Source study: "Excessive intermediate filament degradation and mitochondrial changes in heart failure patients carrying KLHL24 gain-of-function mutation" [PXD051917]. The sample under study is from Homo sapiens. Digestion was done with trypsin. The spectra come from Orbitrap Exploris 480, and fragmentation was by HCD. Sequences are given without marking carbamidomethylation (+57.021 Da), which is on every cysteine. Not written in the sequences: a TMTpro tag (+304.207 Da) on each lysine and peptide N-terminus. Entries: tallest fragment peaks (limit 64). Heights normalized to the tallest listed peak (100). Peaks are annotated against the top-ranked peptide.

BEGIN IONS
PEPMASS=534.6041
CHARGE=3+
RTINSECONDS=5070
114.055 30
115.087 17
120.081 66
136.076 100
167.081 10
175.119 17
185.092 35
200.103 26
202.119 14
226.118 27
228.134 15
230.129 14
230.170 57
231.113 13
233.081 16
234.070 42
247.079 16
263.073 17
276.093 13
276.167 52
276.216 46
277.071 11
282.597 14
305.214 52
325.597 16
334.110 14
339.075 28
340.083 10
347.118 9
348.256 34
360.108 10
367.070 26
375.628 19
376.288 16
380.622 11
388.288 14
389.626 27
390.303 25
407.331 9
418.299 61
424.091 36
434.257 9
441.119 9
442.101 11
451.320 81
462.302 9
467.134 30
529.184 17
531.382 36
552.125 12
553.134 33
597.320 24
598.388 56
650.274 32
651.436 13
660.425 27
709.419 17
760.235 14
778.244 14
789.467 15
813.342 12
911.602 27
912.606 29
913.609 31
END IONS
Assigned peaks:
| m/z | ion |
|---|---|
| 136.076 | immonium Y |
| 175.119 | y1 |
| 276.167 | y2 |
| 305.214 | tag ion |
| 390.303 | a1 |
| 418.299 | b1 |
| 531.382 | b2 |
| 650.274 | y6 |
| 660.425 | b3 |
| 789.467 | b4 |
| 813.342 | y7 |
Assignment: LLEEYGSDDTR
Match confidence: confident, 99%
Modifications: only the fixed ones
Explained intensity: 26%
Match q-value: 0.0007